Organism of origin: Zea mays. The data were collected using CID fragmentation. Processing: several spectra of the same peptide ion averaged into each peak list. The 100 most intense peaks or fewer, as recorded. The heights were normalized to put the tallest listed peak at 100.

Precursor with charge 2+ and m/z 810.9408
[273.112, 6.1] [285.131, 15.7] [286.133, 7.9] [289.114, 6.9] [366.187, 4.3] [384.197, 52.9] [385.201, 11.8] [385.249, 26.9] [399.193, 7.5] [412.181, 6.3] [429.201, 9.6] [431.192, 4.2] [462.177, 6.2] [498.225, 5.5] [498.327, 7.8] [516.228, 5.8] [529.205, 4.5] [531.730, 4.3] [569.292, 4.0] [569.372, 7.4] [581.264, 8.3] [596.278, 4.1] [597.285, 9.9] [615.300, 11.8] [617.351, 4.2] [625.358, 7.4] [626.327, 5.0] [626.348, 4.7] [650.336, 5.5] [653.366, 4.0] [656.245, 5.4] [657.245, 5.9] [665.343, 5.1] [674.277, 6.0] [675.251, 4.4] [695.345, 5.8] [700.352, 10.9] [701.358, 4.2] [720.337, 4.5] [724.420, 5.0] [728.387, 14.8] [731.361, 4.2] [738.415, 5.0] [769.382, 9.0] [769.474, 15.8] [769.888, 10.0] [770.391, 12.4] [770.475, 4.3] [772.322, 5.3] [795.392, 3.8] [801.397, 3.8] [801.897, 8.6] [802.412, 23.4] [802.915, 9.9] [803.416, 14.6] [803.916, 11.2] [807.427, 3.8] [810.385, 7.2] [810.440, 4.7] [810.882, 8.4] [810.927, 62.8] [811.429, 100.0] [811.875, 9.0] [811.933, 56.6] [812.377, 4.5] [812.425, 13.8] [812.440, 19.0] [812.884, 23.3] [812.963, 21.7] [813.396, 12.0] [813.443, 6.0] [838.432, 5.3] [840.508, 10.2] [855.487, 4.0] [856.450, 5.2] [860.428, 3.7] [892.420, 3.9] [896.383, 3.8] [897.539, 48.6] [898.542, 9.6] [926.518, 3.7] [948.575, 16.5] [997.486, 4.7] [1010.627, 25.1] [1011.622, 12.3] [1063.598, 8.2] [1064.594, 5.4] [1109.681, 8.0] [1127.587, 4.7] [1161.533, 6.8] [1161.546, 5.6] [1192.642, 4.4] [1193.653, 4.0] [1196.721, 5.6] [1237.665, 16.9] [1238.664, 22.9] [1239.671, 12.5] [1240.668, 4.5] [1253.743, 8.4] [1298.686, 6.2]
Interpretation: FHVPDVLLPDLEAR
Probability: 90%
Other possibilities: none close
Monoisotopic mass: 1619.8671 Da
Intensity explained: 44%
Cleavages seen: 5 of 13
Order taken from the database: F1-H2, P4-D5, P9-R14
Ions assigned: 811.429 parent++ iso1, 810.927 parent++, 811.933 parent++ iso2, 384.197 b_3+, 802.412 parent-NH3++, 1238.664 y_11+ iso1, 812.440 parent++ iso3, 1237.665 y_11+, 285.131 b_2+, 728.387 y_13-H2O++, 803.416 parent-NH3++ iso2, 812.425 parent++ iso3, 1239.671 y_11+ iso2, 385.201 b_3+ iso1, 803.916 parent-NH3++ iso3, 700.352 y_6+, 802.915 parent-NH3++ iso1, 695.345 b_6+, 1240.668 y_11+ iso3, 366.187 b_3-H2O+, 701.358 y_6+ iso1, 596.278 b_5+, 926.518 y_8+